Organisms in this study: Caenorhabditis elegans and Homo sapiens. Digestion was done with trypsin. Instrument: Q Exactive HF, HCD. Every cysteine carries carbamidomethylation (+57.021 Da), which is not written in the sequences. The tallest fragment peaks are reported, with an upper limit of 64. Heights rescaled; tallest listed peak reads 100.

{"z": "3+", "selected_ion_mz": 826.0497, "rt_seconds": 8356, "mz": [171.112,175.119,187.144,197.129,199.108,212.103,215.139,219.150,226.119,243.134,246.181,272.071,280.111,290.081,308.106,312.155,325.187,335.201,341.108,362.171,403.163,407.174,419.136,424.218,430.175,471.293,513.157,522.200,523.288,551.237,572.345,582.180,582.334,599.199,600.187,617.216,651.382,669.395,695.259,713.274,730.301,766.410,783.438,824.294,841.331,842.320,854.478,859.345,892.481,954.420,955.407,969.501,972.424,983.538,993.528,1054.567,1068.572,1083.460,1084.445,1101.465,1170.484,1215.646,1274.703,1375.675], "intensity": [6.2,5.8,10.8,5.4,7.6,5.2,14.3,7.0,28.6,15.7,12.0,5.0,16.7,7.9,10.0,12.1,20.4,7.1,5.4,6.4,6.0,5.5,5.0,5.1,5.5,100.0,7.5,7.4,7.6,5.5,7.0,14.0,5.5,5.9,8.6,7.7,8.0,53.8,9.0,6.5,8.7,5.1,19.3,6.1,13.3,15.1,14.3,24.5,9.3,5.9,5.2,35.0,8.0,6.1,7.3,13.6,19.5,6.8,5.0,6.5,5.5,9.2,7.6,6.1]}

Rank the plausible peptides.
#1 QNDDGSLELECFVDANPTPQVK [very strong, 99%]

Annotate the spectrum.
  171.112 internal PT-CO
  199.108 internal PT
  212.103 internal NP
  215.139 internal LE-CO
  226.119 internal PQ
  243.134 internal LE
  246.181 y2
  272.071 internal EC-H2O
  280.111 internal CF-CO
  290.081 internal EC
  308.106 internal CF
  325.187 internal PQV
  335.201 y6²⁺
  341.108 b3-NH3
  362.171 internal FVD
  403.163 internal LEC
  407.174 internal CFV
  424.218 internal PTPQ
  471.293 y4
  513.157 b5-NH3
  522.200 internal CFVD
  523.288 internal PTPQV
  572.345 y5
  599.199 b6-H2O
  600.187 b6-NH3
  617.216 b6
  651.382 y6-H2O
  669.395 y6
  713.274 b7-NH3
  730.301 b7
  766.410 y7-NH3
  783.438 y7
  841.331 b8-H2O
  842.320 b8-NH3
  854.478 y8
  859.345 b8
  954.420 b9-H2O
  955.407 b9-NH3
  969.501 y9
  972.424 b9
  1068.572 y10
  1083.460 b10-H2O
  1084.445 b10-NH3
  1101.465 b10
  1215.646 y11
  1375.675 y12